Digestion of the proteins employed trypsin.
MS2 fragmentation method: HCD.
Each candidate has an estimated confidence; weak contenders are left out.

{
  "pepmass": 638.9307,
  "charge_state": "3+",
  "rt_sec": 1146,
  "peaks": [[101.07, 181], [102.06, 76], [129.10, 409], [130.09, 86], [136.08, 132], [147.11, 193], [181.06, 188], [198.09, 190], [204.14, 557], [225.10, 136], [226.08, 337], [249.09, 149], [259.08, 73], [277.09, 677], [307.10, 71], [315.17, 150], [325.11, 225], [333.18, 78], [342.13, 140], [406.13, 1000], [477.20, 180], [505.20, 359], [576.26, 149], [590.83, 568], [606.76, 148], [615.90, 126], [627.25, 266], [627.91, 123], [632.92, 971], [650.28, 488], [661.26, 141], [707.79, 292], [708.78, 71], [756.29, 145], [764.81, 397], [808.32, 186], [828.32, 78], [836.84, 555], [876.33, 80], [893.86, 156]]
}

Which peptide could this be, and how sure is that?
* QNGSNDSDRYSDNEEGK, probability 99%

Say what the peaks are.
ion	m/z
a1	101.07
imm E	102.06
y1-H2O	129.10
y1-NH3	130.09
imm Y	136.08
y1	147.11
y2	204.14
b2-H2O	225.10
b2-NH3	226.08
y3-H2O	315.17
y3	333.18
y5	576.26
y10^2	606.76
precursor-H2O^3	632.92
y11^2	650.28
b12-H2O^2	661.26
y12^2	707.79
y13-NH3^2	756.29
y13^2	764.81
y14^2	808.32
y15-NH3^2	828.32
y15^2	836.84
b16-NH3^2	876.33
y16^2	893.86

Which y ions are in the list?
y1, y2, y3, y5, y10, y11, y12, y13, y14, y15 and y16.